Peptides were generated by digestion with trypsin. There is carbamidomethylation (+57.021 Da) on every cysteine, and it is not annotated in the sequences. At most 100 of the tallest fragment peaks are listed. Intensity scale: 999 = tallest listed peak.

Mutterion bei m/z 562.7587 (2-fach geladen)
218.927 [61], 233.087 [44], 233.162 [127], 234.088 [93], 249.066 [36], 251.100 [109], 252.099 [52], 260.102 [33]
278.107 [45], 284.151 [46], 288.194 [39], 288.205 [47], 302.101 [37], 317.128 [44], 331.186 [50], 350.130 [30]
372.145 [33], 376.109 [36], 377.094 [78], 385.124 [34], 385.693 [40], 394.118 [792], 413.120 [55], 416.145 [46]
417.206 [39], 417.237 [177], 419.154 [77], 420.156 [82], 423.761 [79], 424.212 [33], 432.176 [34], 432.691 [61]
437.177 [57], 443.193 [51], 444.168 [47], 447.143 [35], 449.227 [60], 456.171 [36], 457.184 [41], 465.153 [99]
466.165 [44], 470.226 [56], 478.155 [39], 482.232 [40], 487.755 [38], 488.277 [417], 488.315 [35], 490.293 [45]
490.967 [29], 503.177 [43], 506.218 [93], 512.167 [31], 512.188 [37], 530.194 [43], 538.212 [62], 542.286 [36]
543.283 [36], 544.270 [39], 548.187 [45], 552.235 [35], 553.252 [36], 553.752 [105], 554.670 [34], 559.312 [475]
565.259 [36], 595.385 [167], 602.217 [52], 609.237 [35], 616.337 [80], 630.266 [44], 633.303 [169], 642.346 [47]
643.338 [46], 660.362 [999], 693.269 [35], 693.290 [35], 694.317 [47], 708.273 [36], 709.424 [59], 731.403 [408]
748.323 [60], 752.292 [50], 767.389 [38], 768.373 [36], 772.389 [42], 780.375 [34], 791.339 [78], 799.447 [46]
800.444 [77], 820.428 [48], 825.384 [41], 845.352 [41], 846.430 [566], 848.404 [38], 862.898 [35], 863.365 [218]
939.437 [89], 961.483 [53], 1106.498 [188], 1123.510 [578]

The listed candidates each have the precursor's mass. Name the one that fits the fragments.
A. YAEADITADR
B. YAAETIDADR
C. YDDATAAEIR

YDDATAAEIR, labeled C. b and y ions that find a matching peak: 0 for A, 0 for B and 9 for C.

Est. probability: 99%
Ion assignments: y6 660.362, b3 394.118, y8 846.430, y5 559.312, y4 488.277, y7 731.403, y3 417.237, a2 251.100, p-H2O++ 553.752, b4 465.153, y2 288.205, y6-H2O 642.346, y6-NH3 643.338, b5-H2O 548.187, b3-H2O 376.109, y5-NH3 542.286, b7 708.273, b4-H2O 447.143